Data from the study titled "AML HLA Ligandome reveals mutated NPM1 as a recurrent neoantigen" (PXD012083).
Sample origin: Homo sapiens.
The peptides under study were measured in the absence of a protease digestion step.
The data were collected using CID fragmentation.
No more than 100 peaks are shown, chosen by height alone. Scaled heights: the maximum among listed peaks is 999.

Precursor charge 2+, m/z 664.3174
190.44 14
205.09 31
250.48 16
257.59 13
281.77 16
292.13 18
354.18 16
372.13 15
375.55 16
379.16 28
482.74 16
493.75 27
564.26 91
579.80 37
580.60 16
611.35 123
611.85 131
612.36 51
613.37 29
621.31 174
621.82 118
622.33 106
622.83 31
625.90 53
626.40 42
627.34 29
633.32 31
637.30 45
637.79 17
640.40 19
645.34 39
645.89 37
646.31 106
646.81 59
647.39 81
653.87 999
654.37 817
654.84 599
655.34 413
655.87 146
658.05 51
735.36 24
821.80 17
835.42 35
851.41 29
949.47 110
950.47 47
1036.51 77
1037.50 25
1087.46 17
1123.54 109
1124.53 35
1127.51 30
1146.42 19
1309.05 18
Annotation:
ion	m/z
y(1) +W	205.09
y(2) +S	292.13
y(3) +S	379.16
y(7)	851.41
y(9) +FE	1127.51
y(9)++	564.26
b(5)	633.32
b(7) +TT	835.42
b(8) +N	949.47
b(9) +S	1036.51
b(10) +S	1123.54
b(8) iso1	950.47
b(9) iso1	1037.50
Putative IDs: {"SLFERTTNSSW": 0.99}
PTMs: none
Theoretical neutral mass: 1326.6204 Da
Mass error: -0.1 ppm
Explained intensity: 12%
Backbone bonds with an ion: 7 of 10
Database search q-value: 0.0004
Source protein: Phosphatidylinositol-binding clathrin assembly protein (PICALM, Q13492)
Neutral mass: 1326.620 Da